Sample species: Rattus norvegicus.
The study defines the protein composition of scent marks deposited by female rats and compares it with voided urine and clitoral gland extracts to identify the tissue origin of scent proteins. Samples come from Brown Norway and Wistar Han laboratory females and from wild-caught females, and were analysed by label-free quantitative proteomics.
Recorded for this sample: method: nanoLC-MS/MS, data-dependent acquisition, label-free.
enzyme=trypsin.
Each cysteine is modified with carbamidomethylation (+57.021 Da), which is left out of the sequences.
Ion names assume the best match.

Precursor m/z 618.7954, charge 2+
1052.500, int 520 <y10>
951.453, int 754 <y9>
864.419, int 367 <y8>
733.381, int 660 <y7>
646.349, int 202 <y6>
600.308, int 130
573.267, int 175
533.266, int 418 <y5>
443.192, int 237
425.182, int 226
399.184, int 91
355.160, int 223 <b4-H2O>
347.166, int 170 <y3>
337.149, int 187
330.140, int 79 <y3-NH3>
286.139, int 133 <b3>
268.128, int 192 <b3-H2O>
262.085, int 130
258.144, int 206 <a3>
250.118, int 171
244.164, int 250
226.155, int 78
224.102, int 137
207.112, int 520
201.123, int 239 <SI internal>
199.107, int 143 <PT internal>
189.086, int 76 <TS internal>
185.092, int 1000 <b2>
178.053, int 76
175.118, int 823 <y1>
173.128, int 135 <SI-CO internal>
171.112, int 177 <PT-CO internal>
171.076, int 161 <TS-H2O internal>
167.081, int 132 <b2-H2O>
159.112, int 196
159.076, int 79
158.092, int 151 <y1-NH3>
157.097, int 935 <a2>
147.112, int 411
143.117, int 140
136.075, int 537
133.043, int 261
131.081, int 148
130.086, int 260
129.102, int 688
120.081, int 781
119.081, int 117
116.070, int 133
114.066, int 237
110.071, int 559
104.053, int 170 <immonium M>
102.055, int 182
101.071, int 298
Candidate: SPTSMSISVGDR [0.99]
Mods: none
Error: -4.3 ppm
Share of listed intensity explained: 52%
Cleavages seen: 8 of 11
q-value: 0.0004
Observed mass: 1235.576 Da
Stretches of unproven order: S1-P2, S8-V9, G10-D11